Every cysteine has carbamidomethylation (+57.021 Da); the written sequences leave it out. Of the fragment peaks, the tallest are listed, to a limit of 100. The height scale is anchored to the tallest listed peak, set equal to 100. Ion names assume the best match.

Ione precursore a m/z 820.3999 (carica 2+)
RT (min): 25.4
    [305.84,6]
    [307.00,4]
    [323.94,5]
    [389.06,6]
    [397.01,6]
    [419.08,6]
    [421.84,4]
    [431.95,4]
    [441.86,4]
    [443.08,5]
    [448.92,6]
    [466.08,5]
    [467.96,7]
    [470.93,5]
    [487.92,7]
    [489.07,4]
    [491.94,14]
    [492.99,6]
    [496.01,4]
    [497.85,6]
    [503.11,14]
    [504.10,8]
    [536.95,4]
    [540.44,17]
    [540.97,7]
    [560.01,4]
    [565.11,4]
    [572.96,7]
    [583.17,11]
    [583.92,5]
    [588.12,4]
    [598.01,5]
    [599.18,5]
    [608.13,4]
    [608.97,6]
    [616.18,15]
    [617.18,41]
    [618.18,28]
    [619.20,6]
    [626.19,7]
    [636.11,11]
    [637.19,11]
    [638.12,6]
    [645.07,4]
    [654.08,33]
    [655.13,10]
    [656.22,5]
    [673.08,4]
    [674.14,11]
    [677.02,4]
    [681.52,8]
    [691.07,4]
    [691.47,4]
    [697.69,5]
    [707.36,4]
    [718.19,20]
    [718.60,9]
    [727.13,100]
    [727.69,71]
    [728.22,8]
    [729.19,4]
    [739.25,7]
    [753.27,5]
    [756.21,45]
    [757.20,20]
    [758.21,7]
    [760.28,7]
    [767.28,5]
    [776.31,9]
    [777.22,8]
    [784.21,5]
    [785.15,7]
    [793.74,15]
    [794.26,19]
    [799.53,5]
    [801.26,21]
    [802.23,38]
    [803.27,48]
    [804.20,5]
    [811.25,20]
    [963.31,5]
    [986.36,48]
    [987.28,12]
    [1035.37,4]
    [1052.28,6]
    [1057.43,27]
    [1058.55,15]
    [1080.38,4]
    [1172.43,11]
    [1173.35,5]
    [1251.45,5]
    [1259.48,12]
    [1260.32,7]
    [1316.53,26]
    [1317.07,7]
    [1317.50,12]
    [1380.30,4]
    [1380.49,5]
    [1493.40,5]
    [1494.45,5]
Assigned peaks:
m/z 389.06: y3 +EIK
m/z 588.12: y5 +AQ
m/z 760.28: y7 +TA
m/z 986.36: y9 +PE
m/z 1057.43: y10 +A
m/z 1172.43: y11 +D
m/z 1259.48: y12 +S
m/z 1316.53: y13 +G
m/z 727.13: y14 2+ +H
m/z 583.17: b6
m/z 654.08: b7 +A
m/z 1052.28: b11
m/z 1251.45: b13 +AQ
m/z 1380.49: b14 +E
m/z 718.19: y14-H2O 2+
m/z 565.11: b6-H2O
m/z 636.11: b7-H2O
m/z 963.31: b10-H2O
m/z 617.18: b13-H2O 2+
m/z 626.19: a7
m/z 811.25: parent-H2O 2+
m/z 655.13: b7 M+1
m/z 987.28: y9 M+1
m/z 1058.55: y10 M+1
m/z 1173.35: y11 M+1
m/z 1260.32: y12 M+1
Sequence: SVHGSDAPETAAQEIK
Chance of being right: 0.99
Modifications: none
Chemical formula: C68H110N20O27
Matched intensity: 39%
Bond coverage: 10 of 15
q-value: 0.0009
Measured neutral mass: 1638.785 Da
Cleavage: one end was not made by the enzyme
Stretches of unproven order: S1-V2, P8-E9, T10-A11, A12-Q13, I15-K16

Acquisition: The sample analysed here came from Rhizobium cf. leguminosarum. Experimental condition: material: whole cell lysate; treatment: sulfoquinovose. Enzyme used for proteolysis: trypsin. Spectra were recorded on LTQ Orbitrap Elite using CID fragmentation. Fragments were measured at unit resolution, so match them within 0.5 m/z.